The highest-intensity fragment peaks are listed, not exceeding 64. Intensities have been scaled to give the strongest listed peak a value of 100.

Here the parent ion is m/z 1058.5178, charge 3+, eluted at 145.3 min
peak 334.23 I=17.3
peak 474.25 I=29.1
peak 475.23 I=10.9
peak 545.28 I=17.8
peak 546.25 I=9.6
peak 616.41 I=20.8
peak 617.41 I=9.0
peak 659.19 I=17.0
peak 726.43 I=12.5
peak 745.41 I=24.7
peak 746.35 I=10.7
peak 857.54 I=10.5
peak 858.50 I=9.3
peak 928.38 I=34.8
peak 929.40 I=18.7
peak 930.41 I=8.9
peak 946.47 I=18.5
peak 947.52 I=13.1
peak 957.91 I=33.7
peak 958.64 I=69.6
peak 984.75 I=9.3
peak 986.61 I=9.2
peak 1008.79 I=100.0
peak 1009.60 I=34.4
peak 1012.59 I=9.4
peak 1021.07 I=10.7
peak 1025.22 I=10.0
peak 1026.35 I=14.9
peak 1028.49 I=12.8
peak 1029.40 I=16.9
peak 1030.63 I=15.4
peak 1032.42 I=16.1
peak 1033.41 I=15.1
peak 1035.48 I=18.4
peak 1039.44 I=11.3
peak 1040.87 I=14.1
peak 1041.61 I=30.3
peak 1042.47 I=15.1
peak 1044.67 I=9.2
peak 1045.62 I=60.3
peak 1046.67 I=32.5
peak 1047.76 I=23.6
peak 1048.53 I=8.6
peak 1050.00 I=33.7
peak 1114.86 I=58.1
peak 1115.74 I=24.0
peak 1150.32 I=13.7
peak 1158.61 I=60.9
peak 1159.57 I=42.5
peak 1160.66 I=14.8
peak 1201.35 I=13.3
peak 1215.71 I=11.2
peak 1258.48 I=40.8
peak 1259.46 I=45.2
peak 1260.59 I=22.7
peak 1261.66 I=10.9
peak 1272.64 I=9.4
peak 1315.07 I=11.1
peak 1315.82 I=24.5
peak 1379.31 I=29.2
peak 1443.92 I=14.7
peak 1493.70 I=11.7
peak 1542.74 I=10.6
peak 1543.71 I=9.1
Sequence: [+42.0106]-M[+15.9949]VEQLDTAVITPAMLEEEEQLEAAGLER (confident)
PTMs: acetylation on the N-terminus and oxidation on M1
Formula: C134H221N33O51S2
Monoisotopic mass: 3172.5156 Da
Precursor error: +5.0 ppm
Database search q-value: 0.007
Precursor neutral mass: 3172.532 Da
Residues the ladder does not order: M1-L5, D6-T7, P12-E19, G25-R28
Fragment annotation:
474.25  y4+
475.23  y4+ isotope
545.28  y5+
616.41  y6+
617.41  y6+ isotope
745.41  y7+
746.35  y7+ isotope
858.50  y8+
928.38  b8-H2O+
946.47  b8+
947.52  b8+ isotope
957.91  y17++
986.61  y9+
1008.79  y18++
1021.07  b18-H2O++
1028.49  b9-NH3+
1045.62  b9+
1046.67  b9+ isotope
1114.86  y20++
1150.32  y21++
1158.61  b10+ or b20++
1258.48  y23++
1315.07  b23++ or y24++

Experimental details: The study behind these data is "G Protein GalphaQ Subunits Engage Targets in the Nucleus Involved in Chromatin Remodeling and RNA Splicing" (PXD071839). Origin (species): Homo sapiens. Sample conditions: strain: HEK293A; material: cells; extract: streptavidin pulldown of biotinylated proteins; multiplexed conditions: Galphaq(Q209L)-TurboID, Galphaq(wild type)-TurboID, TurboID-CaaX control. Proteins were proteolysed with trypsin. The measurements used Orbitrap Fusion as the mass spectrometer and CID for fragmentation. Fragments were measured at unit resolution, so match them within 0.5 m/z.